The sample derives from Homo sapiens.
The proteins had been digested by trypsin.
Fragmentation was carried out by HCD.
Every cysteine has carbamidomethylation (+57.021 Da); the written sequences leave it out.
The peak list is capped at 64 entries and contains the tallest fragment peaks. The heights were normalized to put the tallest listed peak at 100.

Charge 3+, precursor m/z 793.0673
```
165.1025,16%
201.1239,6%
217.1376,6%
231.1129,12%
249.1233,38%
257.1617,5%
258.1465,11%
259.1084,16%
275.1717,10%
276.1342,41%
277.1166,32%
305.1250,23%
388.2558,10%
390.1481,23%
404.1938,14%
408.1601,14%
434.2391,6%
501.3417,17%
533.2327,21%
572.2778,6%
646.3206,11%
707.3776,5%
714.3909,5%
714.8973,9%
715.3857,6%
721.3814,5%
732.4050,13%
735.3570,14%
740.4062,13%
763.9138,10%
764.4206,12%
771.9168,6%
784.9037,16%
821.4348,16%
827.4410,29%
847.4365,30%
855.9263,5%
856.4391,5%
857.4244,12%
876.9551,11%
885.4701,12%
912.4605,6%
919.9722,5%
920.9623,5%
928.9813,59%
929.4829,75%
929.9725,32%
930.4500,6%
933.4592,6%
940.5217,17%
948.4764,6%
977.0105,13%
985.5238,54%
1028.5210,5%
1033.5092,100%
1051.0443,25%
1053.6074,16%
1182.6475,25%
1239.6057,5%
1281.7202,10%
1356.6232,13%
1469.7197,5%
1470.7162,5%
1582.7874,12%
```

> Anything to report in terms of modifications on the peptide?
No, nothing to report.

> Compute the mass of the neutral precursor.
In daltons, 2376.180, from (m/z − 1.00728) × 3.

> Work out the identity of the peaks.
y_15 2+ M+1 at 929.4829, y_15 2+ at 928.9813, y_16 2+ at 985.5238, a_2 at 249.1233, b_2 at 277.1166, y_17 2+ at 1051.0443, b_3-H2O at 390.1481, y_4 at 501.3417, b_2-H2O at 259.1084, y_13 2+ at 821.4348, b_3 at 408.1601, y_16-NH3 2+ at 977.0105, y_12 2+ M+1 at 764.4206, y_14 2+ at 885.4701, y_2-NH3 at 258.1465, y_14-NH3 2+ at 876.9551, y_12 2+ at 763.9138, y_3 at 388.2558, y_2 at 275.1717, y_15-H2O 2+ at 919.9722, y_2-H2O at 257.1617, y_11 2+ at 714.3909

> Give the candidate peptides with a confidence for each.
1) EFMLSQDVEHERLFDLIQK: 0.99

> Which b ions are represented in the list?
b2 and b3.

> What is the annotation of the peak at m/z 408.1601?
m/z 408.1601 is identified as b_3, representing the first 3 residues (EFM), charge 1+.

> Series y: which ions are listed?
y2, y3, y4, y11, y12, y13, y14, y15, y16 and y17.